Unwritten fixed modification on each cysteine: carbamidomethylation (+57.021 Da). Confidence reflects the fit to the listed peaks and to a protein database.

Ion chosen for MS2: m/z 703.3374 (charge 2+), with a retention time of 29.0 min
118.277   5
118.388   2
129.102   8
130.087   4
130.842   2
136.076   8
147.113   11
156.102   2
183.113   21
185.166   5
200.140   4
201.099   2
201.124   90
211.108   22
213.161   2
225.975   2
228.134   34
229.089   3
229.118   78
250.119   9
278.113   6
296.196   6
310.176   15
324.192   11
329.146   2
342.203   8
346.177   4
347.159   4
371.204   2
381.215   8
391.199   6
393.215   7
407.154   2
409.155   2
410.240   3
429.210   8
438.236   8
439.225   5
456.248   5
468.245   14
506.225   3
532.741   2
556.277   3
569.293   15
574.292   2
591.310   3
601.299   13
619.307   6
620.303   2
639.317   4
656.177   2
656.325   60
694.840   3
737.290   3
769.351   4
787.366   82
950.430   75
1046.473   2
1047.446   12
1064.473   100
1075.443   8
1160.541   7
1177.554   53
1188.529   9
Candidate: EVINYMSTSAYK
Confidence: 0.99
Modified residues: none | Molecular formula: C62H96N14O21S | Backbone bonds with an ion: 10 of 11 | Observed mass: 1404.660 Da
Peak labels:
  129.102 y1-H2O
  130.087 y1-NH3
  136.076 immonium Y
  147.113 y1
  185.166 internal-VI-CO
  200.140 internal-IN-CO
  201.124 a2
  211.108 b2-H2O
  213.161 internal-VI
  228.134 internal-IN
  229.118 b2
  250.119 internal-NY-CO
  278.113 internal-NY
  310.176 y2
  324.192 b3-H2O
  342.203 b3
  347.159 internal-STSA
  381.215 y3
  391.199 internal-INY
  409.155 internal-NYM
  438.236 b4-H2O
  456.248 b4
  468.245 y4
  532.741 y9++
  569.293 y5
  591.310 a5
  601.299 b5-H2O
  619.307 b5
  656.325 y6
  769.351 y7-H2O
  787.366 y7
  950.430 y8
  1047.446 y9-NH3
  1064.473 y9
  1177.554 y10

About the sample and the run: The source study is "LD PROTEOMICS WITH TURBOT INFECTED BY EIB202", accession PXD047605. The biological source of the sample is Scophthalmus maximus. The sample: material: liver lipid droplets; time: 48 hours post-injection; treatment: PBS injection (control). The proteins had been digested by trypsin. Fragment spectra were generated by HCD and measured on Q Exactive HF.